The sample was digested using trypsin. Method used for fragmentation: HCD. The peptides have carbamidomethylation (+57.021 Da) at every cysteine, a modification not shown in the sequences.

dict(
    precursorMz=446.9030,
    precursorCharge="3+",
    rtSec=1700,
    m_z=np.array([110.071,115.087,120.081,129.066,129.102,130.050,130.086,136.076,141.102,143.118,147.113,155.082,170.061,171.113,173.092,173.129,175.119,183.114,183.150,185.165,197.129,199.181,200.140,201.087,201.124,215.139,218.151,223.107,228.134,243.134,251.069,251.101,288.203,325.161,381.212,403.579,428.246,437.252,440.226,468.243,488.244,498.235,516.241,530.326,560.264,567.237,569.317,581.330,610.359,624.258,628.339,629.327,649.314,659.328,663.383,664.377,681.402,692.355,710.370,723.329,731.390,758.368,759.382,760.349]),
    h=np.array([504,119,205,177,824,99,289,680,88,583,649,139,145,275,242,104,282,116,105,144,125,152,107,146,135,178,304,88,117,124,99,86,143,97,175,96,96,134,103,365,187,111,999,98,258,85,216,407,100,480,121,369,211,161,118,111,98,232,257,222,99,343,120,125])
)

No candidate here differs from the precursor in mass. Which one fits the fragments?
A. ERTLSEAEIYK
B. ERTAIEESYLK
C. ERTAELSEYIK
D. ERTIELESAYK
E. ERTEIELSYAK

E: ERTEIELSYAK.

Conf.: high, 99%
Assignments: 129.10 [y1-H2O], 130.09 [y1-NH3], 136.08 [imm Y], 147.11 [y1], 200.14 [y2-H2O], 201.12 [y2-NH3], 218.15 [y2], 381.21 [y3], 468.24 [y4], 488.24 [a4], 498.24 [b4-H2O], 516.24 [b4], 581.33 [y5], 629.33 [b5], 692.36 [y6-H2O], 710.37 [y6], 758.37 [b6]